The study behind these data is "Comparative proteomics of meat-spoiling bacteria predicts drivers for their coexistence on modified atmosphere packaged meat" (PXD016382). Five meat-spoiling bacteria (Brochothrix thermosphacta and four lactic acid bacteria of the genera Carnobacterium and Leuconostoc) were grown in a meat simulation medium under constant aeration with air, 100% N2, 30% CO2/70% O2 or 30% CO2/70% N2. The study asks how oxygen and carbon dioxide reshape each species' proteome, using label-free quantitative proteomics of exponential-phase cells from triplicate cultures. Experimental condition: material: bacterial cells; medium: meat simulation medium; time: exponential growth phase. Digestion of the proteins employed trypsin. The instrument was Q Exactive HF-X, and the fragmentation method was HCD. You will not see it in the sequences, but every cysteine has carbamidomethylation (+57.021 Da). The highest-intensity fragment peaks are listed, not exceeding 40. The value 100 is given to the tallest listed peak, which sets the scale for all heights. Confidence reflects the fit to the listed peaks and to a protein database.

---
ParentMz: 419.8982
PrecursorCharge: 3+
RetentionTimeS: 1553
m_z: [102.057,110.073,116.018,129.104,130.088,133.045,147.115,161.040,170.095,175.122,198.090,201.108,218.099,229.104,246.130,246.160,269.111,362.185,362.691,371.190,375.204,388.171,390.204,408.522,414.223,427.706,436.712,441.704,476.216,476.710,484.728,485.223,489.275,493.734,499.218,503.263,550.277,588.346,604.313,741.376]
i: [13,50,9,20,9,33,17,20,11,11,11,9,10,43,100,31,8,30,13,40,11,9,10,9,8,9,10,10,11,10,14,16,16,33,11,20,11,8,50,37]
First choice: HKFEQVVNEK 0.90
Calculated monoisotopic mass: 1256.6513 Da; Mass error: +17.0 ppm; Bond coverage: 4 of 9; Taxon: Carnobacterium maltaromaticum; Order not fixed by the main ion series: H1-Q5, N8-E9
Assigned peaks:
  147.115 y1
  390.204 y3
  489.275 y4
  588.346 y5
  130.088 y1-NH3
  414.223 p-NH3+++
  110.073 immonium H